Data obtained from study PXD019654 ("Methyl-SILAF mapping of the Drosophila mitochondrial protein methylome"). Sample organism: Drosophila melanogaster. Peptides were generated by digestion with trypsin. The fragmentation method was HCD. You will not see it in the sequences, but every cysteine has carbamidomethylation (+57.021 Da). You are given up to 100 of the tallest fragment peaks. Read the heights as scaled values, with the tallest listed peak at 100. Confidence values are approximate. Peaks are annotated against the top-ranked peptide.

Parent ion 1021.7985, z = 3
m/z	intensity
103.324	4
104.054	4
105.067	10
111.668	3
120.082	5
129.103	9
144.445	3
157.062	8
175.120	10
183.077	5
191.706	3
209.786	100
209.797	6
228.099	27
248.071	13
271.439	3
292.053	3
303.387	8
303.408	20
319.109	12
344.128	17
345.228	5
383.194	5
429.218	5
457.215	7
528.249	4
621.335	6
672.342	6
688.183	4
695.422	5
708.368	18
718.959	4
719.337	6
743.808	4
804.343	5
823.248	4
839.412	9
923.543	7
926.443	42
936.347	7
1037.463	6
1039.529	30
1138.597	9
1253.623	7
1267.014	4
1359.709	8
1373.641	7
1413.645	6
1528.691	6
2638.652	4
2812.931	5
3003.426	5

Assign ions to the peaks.
y1 at 175.12 | y3 at 345.23 | y5 at 621.34 | y6 at 708.37 | y7 at 839.41 | y8 at 926.44 | y9 at 1039.53 | y10 at 1138.60 | y11 at 1253.62 | y12 at 1413.65 | y13 at 1528.69 | y18++ at 1037.46 | b2 at 248.07 | b3 at 319.11 | int(PMD) at 344.13 | int(PGVE) at 383.19 | int(PMDI) at 457.22 | int(PMDISK) at 672.34 | immonium M at 104.05 | immonium F at 120.08

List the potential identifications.
1. SCAPMDISKPGVEYDCDVLSMSFEGIR 99%

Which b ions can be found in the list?
b2 and b3.

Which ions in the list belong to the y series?
y1, y3, y5, y6, y7, y8, y9, y10, y11, y12, y13 and y18.